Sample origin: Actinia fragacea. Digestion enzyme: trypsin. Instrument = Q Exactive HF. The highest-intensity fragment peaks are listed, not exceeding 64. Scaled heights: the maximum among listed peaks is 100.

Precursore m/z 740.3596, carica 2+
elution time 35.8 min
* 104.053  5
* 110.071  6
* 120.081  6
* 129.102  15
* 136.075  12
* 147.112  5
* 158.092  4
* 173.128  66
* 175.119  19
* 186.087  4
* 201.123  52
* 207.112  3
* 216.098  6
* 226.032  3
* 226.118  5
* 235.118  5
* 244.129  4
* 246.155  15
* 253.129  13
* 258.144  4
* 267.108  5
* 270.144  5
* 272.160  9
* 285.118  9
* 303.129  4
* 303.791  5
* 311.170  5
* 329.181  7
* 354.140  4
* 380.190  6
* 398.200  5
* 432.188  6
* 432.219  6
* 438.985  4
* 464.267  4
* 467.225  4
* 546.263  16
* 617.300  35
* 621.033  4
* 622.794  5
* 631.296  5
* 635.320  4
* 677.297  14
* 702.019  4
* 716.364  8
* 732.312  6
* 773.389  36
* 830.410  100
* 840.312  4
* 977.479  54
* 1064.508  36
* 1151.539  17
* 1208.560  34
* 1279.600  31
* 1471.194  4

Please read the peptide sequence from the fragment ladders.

The 2+ precursor at m/z 740.3596 corresponds to a neutral mass of 1478.705 Da.

y ladder from the C-terminus, baseline water + proton = 19.018:
y1 175.119: +156.101 = R
y2 246.155: +71.036 = A
y? 432.219: +186.064 = a gap that could be W, or A + D, or E + G
y? 546.263: +114.044 = N
y? 617.300: +71.037 = A
y? 716.364: +99.064 = V
y? 773.389: +57.025 = G
y? 830.410: +57.021 = G
y? 977.479: +147.069 = F
y? 1064.508: +87.029 = S
y? 1151.539: +87.031 = S
y? 1208.560: +57.021 = G
y? 1279.600: +71.040 = A
Delta mass, final y ion to intact peptide (MH+): 200.11 = a gap that could be L/I + S, or T + V

Take a proton (1.007) as the start and read the b series from the N-terminus:
b2 201.123: +200.116 = a gap that could be L/I + S, or T + V
b3 272.160: +71.037 = A
b4 329.181: +57.021 = G

Reading, N- to C-terminus: <200.116>AGSSFGGVAN<186.064>AR (unresolved stretches are given as masses).

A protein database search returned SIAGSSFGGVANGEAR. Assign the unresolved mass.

200.116 Da is SI, whose residues add up to 200.116.
186.064 Da is GE, whose residues add up to 186.064.
Whole peptide: calculated 1478.711 Da, measured 1478.705.

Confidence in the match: strong
Fragment assignments:
120.08  immonium F
158.09  y1-NH3
173.13  a2
175.12  y1
186.09  internal-AN
201.12  b2
216.10  internal-AGS
246.16  y2
272.16  b3
303.13  internal-AGSS
311.17  b4-H2O
329.18  b4
398.20  b5-H2O
432.22  y4
546.26  y5
617.30  y6
631.30  y14-H2O^2
716.36  y7
773.39  y8
830.41  y9
977.48  y10
1064.51  y11
1151.54  y12
1208.56  y13
1279.60  y14